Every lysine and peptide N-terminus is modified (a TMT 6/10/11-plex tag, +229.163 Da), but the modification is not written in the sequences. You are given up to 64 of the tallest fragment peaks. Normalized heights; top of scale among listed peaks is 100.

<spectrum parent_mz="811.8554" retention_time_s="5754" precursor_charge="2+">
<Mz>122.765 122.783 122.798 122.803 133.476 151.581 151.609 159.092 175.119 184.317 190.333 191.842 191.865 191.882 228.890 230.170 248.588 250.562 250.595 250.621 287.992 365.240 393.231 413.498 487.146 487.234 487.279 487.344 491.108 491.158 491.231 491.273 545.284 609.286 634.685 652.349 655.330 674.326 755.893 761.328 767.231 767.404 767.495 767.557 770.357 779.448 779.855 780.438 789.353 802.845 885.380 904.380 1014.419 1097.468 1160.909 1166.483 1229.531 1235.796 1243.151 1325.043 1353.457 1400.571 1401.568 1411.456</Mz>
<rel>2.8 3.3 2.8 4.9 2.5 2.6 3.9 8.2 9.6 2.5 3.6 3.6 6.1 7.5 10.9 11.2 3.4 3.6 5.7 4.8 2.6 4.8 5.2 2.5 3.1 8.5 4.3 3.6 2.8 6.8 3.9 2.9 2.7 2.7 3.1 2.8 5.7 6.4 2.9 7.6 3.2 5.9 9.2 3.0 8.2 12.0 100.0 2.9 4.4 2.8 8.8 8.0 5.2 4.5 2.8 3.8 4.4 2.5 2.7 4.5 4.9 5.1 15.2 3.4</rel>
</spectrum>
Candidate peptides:
#1 YFDDDEM[Oxidation]WTR | high
Molecular formula: C69[13C]4H100N15[15N]O24S
Calculated monoisotopic mass: 1621.6922 Da
Backbone bonds with an ion: 6 of 9
Species: Lacticaseibacillus rhamnosus
Residues whose order the peaks leave open: F2-D3, M7-T9
Peak identities: 175.12 is y_1, 609.29 is y_4, 393.23 is b_1, 655.33 is b_3, 770.36 is b_4, 885.38 is b_5, 1014.42 is b_6, 545.28 is y_4-CH4SO, 674.33 is y_5-CH4SO, 789.35 is y_6-CH4SO, 904.38 is y_7-CH4SO, 1166.48 is y_9-CH4SO, 1097.47 is b_7-CH4SO, 365.24 is a_1, 779.86 is p-CH4SO++, 802.85 is p-H2O++, 159.09 is imm. W, 230.17 is intact tag

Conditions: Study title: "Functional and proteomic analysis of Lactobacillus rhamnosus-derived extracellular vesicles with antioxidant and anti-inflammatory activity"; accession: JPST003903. The sample was prepared from Lacticaseibacillus rhamnosus. Vesicles lysed in 8 M urea, reduced with DTT, alkylated with iodoacetamide, trypsin digested, C18 desalted, TMT 6-plex labelled and pooled; nano-LC on PepMap C18 50 cm, 180 min gradient, Orbitrap Exploris 480. Peptides were generated by digestion with trypsin. Dissociation method: HCD.